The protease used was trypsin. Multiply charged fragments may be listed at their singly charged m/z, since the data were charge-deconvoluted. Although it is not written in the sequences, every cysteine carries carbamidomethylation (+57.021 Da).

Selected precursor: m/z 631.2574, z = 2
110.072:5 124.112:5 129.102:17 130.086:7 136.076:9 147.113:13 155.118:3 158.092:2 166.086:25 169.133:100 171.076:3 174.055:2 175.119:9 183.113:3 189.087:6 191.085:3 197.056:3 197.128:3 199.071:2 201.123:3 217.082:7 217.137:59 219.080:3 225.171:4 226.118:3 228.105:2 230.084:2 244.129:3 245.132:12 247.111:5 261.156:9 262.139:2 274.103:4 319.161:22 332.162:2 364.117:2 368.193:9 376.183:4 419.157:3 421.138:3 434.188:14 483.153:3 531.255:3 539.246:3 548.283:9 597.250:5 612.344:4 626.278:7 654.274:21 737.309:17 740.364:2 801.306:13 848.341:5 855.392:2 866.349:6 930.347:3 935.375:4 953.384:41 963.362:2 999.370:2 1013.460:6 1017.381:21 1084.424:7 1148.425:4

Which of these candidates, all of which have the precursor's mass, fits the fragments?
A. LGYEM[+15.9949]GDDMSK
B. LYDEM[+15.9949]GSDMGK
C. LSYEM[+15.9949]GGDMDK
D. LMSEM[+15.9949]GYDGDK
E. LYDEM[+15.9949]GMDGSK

D.

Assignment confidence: very high
Interpreted peaks: y1-18 = 129.10, y1-17 = 130.09, Y immonium = 136.08, y1 = 147.11, a2 = 217.14, y2-18 = 244.13, b2 = 245.13, y2 = 262.14, y3 = 319.16, b3 = 332.16, int. SEM[+15.9949] = 364.12, int. SEM[+15.9949]G = 421.14, y4 = 434.19, int. M[+15.9949]GYD = 483.15, y5 = 597.25, y6 = 654.27, y7-64 = 737.31, y7 = 801.31, y8-64 = 866.35, y8 = 930.35, y9-64 = 953.38, y9-18 = 999.37, y9 = 1017.38, y10-64 = 1084.42, y10 = 1148.43